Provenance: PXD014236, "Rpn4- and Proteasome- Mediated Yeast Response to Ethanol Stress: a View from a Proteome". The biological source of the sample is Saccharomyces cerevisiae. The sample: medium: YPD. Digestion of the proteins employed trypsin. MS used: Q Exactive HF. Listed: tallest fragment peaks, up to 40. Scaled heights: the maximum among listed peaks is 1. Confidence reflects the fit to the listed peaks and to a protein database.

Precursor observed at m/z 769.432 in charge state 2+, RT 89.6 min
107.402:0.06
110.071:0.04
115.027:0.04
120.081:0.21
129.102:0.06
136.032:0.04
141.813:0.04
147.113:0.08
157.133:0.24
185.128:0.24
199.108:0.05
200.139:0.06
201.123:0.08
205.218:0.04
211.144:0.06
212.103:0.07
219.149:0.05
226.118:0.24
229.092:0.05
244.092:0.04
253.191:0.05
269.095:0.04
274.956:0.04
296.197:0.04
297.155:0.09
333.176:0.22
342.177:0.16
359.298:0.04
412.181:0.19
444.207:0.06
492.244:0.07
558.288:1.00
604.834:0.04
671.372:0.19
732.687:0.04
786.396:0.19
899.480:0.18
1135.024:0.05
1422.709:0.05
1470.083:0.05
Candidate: ALLNNLLDIPQADK 99%
Chemical formula: C68H116N18O22
Calculated mass: 1536.8512 Da
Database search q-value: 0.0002
Taxon: Saccharomyces cerevisiae
Cleavage: one end was not made by the enzyme
Residues the ladder does not order: A1-L2, L3-L6, P10-Q11, A12-D13
Assigned peaks:
107.402:0.06 [?]
110.071:0.04 [?]
115.027:0.04 [?]
120.081:0.21 [?]
129.102:0.06 [y1-H2O]
136.032:0.04 [?]
141.813:0.04 [?]
147.113:0.08 [y1]
157.133:0.24 [a2]
185.128:0.24 [b2]
199.108:0.05 [?]
200.139:0.06 [?]
201.123:0.08 [?]
205.218:0.04 [?]
211.144:0.06 [int(IP)]
212.103:0.07 [?]
219.149:0.05 [?]
226.118:0.24 [int(PQ)]
229.092:0.05 [int(NN)]
244.092:0.04 [?]
253.191:0.05 [?]
269.095:0.04 [?]
274.956:0.04 [?]
296.197:0.04 [?]
297.155:0.09 [int(PQA)]
333.176:0.22 [y3]
342.177:0.16 [int(LNN)]
359.298:0.04 [?]
412.181:0.19 [int(PQAD)]
444.207:0.06 [y4-NH3]
492.244:0.07 [?]
558.288:1.00 [y5]
604.834:0.04 [?]
671.372:0.19 [y6]
732.687:0.04 [?]
786.396:0.19 [y7]
899.480:0.18 [y8]
1135.024:0.05 [?]
1422.709:0.05 [?]
1470.083:0.05 [?]